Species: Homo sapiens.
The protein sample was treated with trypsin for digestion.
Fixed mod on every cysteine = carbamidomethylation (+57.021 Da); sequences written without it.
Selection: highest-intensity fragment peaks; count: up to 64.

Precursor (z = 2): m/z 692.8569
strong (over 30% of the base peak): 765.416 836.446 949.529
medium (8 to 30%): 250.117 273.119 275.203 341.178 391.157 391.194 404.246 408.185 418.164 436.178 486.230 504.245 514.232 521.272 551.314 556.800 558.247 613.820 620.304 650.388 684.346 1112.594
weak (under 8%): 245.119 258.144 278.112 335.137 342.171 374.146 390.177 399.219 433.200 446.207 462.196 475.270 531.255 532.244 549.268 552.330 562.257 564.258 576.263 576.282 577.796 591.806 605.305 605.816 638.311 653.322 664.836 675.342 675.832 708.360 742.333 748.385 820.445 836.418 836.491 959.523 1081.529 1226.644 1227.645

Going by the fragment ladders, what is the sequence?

Precursor record: m/z 692.8569 | charge 2+ | neutral mass 1383.699 Da.

For the y series, read from the C-terminus and start from water plus a proton (19.018):
y2 275.203: +256.185 = a gap consistent with K + K
y3 404.246: +129.043 = E
y4 551.314: +147.068 = F
y5 650.388: +99.074 = V
y6 765.416: +115.028 = D
y7 836.446: +71.030 = A
y8 949.529: +113.083 = L/I
y9 1112.594: +163.065 = Y
y10 1226.644: +114.050 = N
Between the last y ion and the whole peptide (MH+): 158.06 = a gap consistent with A + S, or G + T

The b series is read from the N-terminus and starts from a proton (1.007):
b ion 273.119: +272.112 = unidentified residues
b ion 436.178: +163.059 = Y
b ion 549.268: +113.090 = L/I
b ion 620.304: +71.036 = A

What the steps support is <158.06>NYLADVFE<256.185>; they leave the rest open. L stands for leucine or isoleucine, which have the same mass.

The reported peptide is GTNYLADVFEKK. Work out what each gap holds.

GT accounts for the 158.06 gap (calc. 158.069).
KK accounts for the 256.185 gap (calc. 256.190).
The peptide's calculated mass is 1383.703 Da.

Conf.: 0.99
Identified fragments: 275.203 is y(2)+ | 404.246 is y(3)+ | 551.314 is y(4)+ | 650.388 is y(5)+ | 765.416 is y(6)+ | 836.446 is y(7)+ | 949.529 is y(8)+ | 475.270 is y(8)++ | 1112.594 is y(9)+ | 556.800 is y(9)++ | 1226.644 is y(10)+ | 613.820 is y(10)++ | 273.119 is b(3)+ | 436.178 is b(4)+ | 549.268 is b(5)+ | 620.304 is b(6)+ | 748.385 is y(6)-NH3+ | 605.305 is y(10)-NH3++ | 418.164 is b(4)-H2O+ | 531.255 is b(5)-H2O+ | 532.244 is b(5)-NH3+ | 408.185 is a(4)+ | 521.272 is a(5)+ | 684.346 is precursor-NH3++ | 250.117 is int. NY-CO | 258.144 is int. EK | 278.112 is int. NY | 391.194 is int. NYL | 399.219 is int. LADV | 1227.645 is y(10)+ isotope